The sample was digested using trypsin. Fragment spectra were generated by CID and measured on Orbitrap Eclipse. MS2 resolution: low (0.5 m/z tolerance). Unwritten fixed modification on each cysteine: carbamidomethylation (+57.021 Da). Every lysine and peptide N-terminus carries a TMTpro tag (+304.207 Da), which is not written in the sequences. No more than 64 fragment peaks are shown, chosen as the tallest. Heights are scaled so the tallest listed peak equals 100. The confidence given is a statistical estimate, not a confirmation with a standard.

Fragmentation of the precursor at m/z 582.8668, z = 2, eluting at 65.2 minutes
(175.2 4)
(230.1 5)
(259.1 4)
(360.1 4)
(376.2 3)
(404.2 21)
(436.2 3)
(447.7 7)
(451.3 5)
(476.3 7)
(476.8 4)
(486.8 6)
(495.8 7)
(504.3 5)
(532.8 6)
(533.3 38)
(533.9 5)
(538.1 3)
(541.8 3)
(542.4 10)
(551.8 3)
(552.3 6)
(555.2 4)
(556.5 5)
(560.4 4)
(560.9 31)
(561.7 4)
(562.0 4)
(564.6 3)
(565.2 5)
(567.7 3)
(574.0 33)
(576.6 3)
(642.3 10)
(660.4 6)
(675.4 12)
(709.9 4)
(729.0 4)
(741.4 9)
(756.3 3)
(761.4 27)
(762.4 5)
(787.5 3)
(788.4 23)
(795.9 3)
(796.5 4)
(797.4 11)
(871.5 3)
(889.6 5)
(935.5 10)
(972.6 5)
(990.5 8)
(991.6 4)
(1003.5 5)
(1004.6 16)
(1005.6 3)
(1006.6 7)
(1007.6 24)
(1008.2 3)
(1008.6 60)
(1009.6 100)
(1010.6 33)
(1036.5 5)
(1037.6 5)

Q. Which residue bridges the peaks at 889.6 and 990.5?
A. The residue mass of threonine (T) is 101.0, which matches the gap of 100.9.

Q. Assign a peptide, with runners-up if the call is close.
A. VTGLITTR
Conf.: 0.99

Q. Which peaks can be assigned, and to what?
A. y1 (175.2), y2-NH3 (259.1), y3-NH3 (360.1), a1 (376.2), b1 (404.2), p-H2O++ (574.0), y6-H2O (642.3), y6 (660.4), b4 (675.4), y7 (761.4), y7 isotope (762.4), b5 (788.4), b6-H2O (871.5), b6 (889.6), b7-H2O (972.6), b7 (990.5), b7 isotope (991.6)